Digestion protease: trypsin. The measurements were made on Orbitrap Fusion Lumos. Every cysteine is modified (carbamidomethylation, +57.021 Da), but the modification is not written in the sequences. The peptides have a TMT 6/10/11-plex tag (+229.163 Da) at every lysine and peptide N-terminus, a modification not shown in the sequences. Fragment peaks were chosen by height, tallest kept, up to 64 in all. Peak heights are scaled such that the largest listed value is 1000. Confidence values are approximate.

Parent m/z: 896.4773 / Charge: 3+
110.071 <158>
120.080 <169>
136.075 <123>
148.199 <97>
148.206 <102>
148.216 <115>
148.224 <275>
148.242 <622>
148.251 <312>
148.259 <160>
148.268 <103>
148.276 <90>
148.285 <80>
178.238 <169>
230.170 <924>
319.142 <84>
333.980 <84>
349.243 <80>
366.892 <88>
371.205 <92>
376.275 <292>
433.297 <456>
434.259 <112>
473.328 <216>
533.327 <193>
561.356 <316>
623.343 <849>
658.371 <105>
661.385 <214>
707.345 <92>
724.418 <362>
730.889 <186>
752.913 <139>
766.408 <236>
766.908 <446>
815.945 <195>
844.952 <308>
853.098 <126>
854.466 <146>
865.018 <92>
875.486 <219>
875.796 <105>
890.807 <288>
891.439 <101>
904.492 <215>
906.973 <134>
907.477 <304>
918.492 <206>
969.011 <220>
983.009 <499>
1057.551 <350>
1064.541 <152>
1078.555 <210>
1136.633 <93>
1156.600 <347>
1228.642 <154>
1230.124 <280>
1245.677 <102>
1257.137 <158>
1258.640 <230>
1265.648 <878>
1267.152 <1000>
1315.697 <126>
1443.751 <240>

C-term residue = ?
K = lysine.

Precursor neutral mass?
M = (m/z − 1.00728) × 3 = 2686.410 Da.

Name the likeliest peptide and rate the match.
FGVQVDRVDQSAVGFEYQGK, probability 99%

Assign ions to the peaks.
120.080 immonium F; 136.075 immonium Y; 230.170 intact tag; 349.243 a1; 371.205 internal VDR; 376.275 y1; 433.297 y2; 434.259 b2; 533.327 b3; 561.356 y3; 623.343 b9++; 661.385 b4; 724.418 y4; 730.889 b11++; 766.408 b12++; 815.945 b13++; 875.486 b6; 890.807 precursor-NH3+++; 906.973 y14++; 1057.551 y7; 1228.642 b9-NH3; 1245.677 b9; 1443.751 b11-NH3

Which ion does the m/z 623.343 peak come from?
The ion b9++ accounts for m/z 623.343: the first 9 residues (FGVQVDRVD), charge 2+.

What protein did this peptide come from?
SH3 domain-containing protein (CTTN, A0ABI8AHJ4), residues 125 to 144.

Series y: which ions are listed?
y1, y2, y3, y4, y7 and y14.

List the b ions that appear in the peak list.
b2, b3, b4, b6, b9, b11, b12 and b13.